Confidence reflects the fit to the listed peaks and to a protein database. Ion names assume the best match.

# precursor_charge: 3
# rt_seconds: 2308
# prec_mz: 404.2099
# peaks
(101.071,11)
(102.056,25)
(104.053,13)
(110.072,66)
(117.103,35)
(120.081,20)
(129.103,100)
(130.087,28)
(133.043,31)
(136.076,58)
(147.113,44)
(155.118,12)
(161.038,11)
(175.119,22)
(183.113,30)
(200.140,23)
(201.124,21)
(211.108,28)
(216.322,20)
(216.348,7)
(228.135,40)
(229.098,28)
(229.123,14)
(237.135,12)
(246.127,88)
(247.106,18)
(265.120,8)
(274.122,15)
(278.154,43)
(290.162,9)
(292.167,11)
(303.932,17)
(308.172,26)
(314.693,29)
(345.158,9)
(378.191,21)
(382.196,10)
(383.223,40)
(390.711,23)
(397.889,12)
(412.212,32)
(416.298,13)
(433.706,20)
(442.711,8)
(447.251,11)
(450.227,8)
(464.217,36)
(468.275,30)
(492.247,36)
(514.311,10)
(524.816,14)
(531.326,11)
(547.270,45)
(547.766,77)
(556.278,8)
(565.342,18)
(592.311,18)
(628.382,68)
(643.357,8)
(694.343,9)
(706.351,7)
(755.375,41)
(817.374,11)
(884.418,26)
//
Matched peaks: y1 (147.11), y2 (278.15), y4 (464.22), y5 (592.31), y6 (755.38), y6++ (378.19), y7 (884.42), y7++ (442.71), y8++ (492.25), y9++ (556.28), b2 (228.14), y1-H2O (129.10), y1-NH3 (130.09), y7-H2O++ (433.71), y9-H2O++ (547.27), y9-NH3++ (547.77), b2-NH3 (211.11), a2 (200.14), imm(Q) (101.07), imm(E) (102.06), imm(M) (104.05), imm(Y) (136.08)
Candidates:
* VQVEYKGEMK 0.99
Modified residues: none
Elemental formula: C53H87N13O17S
Calculated mass: 1209.6064 Da
Precursor mass error: +1.2 ppm
Intensity explained: 46%
Bond coverage: 8 of 9
Neutral mass: 1209.608 Da
Another precursor seems to contribute: C[Carbamidomethyl]LAVHPDKIR (3+, m/z 403.56): y1 (175.12), b2 (274.12), b3 (345.16), y3 (416.30), y4 (531.33), y5 (628.38)

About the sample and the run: organism=Mus musculus. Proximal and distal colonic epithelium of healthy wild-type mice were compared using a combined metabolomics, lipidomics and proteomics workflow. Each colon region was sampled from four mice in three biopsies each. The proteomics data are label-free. The sample: genotype: wild type; health: healthy. The proteins were cleaved with trypsin. MS instrument: Q Exactive HF-X | fragmentation: HCD.